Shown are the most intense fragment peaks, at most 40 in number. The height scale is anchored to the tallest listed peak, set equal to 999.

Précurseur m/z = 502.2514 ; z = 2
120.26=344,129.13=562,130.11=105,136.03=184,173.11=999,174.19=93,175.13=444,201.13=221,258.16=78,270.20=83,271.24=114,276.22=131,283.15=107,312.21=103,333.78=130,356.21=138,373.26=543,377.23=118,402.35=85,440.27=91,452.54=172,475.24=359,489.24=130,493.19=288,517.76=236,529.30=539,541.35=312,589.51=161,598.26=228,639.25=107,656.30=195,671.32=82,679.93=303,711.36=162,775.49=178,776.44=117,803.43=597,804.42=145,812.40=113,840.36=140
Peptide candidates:
1. TVFDTQHR, probability 99%
Modifications: none
Chemical formula: C43H66N14O14
Calculated mass: 1002.4883 Da
Precursor error: -0.0 ppm
Matched intensity: 45%
Bonds covered: 6 of 7
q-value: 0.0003
Measured neutral mass: 1002.488 Da
Stretches of unproven order: T1-V2
Assignments: y1 175.13, y2 312.21, y3 440.27, y4 541.35, y4 2+ 271.24, y5 656.30, y6 803.43, y6 2+ 402.35, b2 201.13, y5-NH3 639.25, b7-NH3 812.40, a2 173.11, prec-H2O 2+ 493.19, immonium F 120.26, y6 iso1 804.42

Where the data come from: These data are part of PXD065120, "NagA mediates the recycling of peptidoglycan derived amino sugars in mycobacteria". Species sampled: Mycolicibacterium smegmatis. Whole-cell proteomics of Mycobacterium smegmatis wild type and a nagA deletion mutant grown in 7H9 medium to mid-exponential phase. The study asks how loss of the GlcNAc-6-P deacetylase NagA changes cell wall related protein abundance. Experimental condition: material: whole cells; medium: Middlebrook 7H9; time: mid-exponential phase (OD600 0.8); genotype: nagA deletion mutant. The peptides result from digestion with trypsin. The spectra were recorded on Orbitrap Fusion. Low-resolution MS/MS; allow 0.5 m/z on fragment masses.